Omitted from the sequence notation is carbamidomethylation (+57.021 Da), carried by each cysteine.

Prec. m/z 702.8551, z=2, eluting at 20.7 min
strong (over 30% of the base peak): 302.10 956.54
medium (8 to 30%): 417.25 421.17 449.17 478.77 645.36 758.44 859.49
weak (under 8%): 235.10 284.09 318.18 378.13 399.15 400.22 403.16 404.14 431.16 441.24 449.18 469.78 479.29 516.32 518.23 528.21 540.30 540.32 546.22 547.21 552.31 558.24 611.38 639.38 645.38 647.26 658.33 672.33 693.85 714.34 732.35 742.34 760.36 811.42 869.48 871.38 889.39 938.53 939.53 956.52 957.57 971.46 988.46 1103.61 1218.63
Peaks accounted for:
318.18  y3
417.25  y4
516.32  y5
645.36  y6
758.44  y7
859.49  y8
956.54  y9
478.77  y9 2+
1103.61  y10
552.31  y10 2+
1218.63  y11
302.10  b3
449.17  b4
546.22  b5
647.26  b6
760.36  b7
889.39  b8
988.46  b9
400.22  y4-NH3
938.53  y9-H2O
939.53  y9-NH3
469.78  y9-H2O 2+
658.33  y12-H2O 2+
284.09  b3-H2O
431.16  b4-H2O
528.21  b5-H2O
742.34  b7-H2O
871.38  b8-H2O
421.17  a4
732.35  a7
693.85  parent-H2O 2+
378.13  int(DDF)
441.24  int(PTIE)
540.30  int(PTIEV)
Proposed peptide: ADDFPTIEVVGNK [99%]
PTMs: none
Molecular formula: C62H97N15O22
Calculated mass: 1403.6933 Da
Error: +1.7 ppm
Explained intensity: 88%
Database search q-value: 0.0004
Stretches of unproven order: A1-D2, G11-K13

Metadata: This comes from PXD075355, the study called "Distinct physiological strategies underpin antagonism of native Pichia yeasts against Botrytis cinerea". The study covers Pichia kudriavzevii and Pichia kluyveri. Conditions of this sample: material: cells from culture; treatment: mono-culture. Proteins were cut into peptides with trypsin. The mass spectrometer was timsTOF Pro.